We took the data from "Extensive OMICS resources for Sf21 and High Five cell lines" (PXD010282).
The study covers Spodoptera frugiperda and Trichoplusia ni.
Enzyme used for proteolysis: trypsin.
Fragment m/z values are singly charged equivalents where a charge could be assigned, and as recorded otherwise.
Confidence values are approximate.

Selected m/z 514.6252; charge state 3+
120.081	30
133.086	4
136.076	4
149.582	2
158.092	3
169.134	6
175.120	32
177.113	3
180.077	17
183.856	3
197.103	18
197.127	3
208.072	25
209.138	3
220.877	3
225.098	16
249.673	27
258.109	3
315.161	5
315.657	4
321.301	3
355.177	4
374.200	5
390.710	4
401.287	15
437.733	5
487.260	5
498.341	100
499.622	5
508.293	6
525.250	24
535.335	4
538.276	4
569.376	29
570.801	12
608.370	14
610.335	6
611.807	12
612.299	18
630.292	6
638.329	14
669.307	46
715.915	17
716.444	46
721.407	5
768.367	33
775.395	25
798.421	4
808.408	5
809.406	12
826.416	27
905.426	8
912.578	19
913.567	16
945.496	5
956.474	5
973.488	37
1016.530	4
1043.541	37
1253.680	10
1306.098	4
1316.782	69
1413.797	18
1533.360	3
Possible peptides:
#1 (pyro)-QNTFRPVFAPLLR [99%]
Chemical formula: C73H112N20O17
Calculated monoisotopic mass: 1540.8514 Da
Precursor error: +1.5 ppm
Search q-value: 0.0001
Residues whose order the peaks leave open: F4-R5, P6-V7
Fragment annotation:
- F immonium, 120.08
- y1-NH3, 158.09
- int(PV-CO), 169.13
- y1, 175.12
- int(PV), 197.13
- b2-H2O, 208.07
- y4²⁺, 249.67
- b5²⁺, 315.66
- b6-H2O²⁺, 355.18
- y3, 401.29
- y4, 498.34
- y5, 569.38
- y10²⁺, 608.37
- b5, 630.29
- y12²⁺, 715.92
- y6, 716.44
- a7, 798.42
- b7-H2O, 808.41
- b7, 826.42
- y8, 912.58
- a8, 945.50
- b8-NH3, 956.47
- b8, 973.49
- y11, 1316.78
- y12-NH3, 1413.80